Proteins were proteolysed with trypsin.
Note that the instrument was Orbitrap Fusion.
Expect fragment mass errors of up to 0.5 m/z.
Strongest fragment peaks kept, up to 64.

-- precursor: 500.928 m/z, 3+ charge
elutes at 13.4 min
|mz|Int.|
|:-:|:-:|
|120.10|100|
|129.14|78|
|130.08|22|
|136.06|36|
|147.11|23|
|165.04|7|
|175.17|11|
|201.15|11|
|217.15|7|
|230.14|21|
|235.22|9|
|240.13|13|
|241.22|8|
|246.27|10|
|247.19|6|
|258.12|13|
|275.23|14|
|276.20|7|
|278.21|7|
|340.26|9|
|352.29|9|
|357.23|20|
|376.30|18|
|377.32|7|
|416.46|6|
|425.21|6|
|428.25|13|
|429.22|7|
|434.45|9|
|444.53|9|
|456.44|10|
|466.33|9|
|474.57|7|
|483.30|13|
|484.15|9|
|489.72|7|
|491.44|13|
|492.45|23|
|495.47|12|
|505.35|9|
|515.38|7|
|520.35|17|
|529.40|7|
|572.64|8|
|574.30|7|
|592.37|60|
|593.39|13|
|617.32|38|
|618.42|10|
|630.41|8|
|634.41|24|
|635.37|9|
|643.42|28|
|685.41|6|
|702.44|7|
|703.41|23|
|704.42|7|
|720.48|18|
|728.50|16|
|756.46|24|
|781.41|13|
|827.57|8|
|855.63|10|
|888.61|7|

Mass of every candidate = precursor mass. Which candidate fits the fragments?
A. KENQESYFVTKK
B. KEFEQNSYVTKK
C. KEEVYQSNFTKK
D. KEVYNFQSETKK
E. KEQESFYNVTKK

Answer: D

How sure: very strong, 99%
Assigned peaks: 120.10 (Imm-F), 129.14 (y1-H2O), 136.06 (Imm-Y), 147.11 (y1), 230.14 (a2), 240.13 (b2-H2O), 258.12 (b2), 275.23 (y2), 340.26 (b3-NH3), 357.23 (b3), 376.30 (y3), 434.45 (y7++), 491.44 (y8++), 505.35 (y4), 520.35 (b4), 574.30 (y5-H2O), 592.37 (y5), 593.39 (y5 isotope), 617.32 (b5-NH3), 618.42 (b5-NH3 isotope), 634.41 (b5), 635.37 (b5 isotope), 702.44 (y6-H2O), 703.41 (y6-NH3), 704.42 (y6-NH3 isotope), 720.48 (y6), 781.41 (b6)